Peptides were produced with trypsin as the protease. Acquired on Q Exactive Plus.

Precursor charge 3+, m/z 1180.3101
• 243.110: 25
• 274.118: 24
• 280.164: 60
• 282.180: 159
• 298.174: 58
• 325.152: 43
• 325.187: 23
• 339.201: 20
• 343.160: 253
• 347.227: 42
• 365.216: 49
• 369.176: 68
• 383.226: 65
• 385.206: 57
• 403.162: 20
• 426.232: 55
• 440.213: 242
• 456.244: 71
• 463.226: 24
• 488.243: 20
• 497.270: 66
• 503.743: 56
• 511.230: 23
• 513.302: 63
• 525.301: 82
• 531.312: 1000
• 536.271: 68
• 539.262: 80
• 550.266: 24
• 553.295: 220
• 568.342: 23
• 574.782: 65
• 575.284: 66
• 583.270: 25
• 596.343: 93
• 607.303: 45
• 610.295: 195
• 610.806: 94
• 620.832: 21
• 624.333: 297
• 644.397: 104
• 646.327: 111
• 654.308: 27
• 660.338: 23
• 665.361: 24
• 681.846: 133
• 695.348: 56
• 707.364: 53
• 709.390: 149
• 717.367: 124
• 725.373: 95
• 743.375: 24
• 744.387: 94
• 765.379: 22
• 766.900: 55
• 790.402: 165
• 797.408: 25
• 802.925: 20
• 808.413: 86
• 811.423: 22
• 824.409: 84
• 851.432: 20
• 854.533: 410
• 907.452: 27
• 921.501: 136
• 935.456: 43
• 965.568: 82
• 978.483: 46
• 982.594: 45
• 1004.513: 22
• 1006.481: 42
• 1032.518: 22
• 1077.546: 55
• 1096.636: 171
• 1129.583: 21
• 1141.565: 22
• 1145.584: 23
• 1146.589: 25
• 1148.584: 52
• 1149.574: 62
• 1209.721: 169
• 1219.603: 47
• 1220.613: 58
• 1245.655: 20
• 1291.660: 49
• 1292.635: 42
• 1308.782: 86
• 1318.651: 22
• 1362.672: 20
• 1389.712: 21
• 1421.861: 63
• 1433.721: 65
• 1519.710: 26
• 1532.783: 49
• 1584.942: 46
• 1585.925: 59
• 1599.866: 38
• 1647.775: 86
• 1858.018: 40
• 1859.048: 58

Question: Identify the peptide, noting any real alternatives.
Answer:
1. (+42.01)-SVNPIATTLM(+15.99)PLSQAVSWYLVLNQPLLPSLSK	99%

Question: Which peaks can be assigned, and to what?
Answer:
531.312: y5
854.533: y8
624.333: b6
343.160: b3
440.213: b4
553.295: b5
1096.636: y10
1209.721: y11
282.180: int(PIA)
921.501: b9-H2O
644.397: y6
725.373: b7
596.343: a6
1308.782: y12
808.413: b8-H2O
965.568: y9-NH3
525.301: a5
536.271: b5-NH3
497.270: int(PLSQA)
383.226: int(PIAT)
1421.861: y13
513.302: y5-H2O
280.164: int(PLS-H2O)
298.174: int(PLS)
385.206: int(PSLS)
426.232: int(PLSQ)
707.364: b7-H2O
1584.942: y14
607.303: b6-NH3
982.594: y9
325.152: b3-H2O
347.227: y3
1858.018: y16
243.110: int(NQ)
274.118: int(SW)
550.266: int(SWYL)
325.187: int(NPI)
339.201: int(QPL)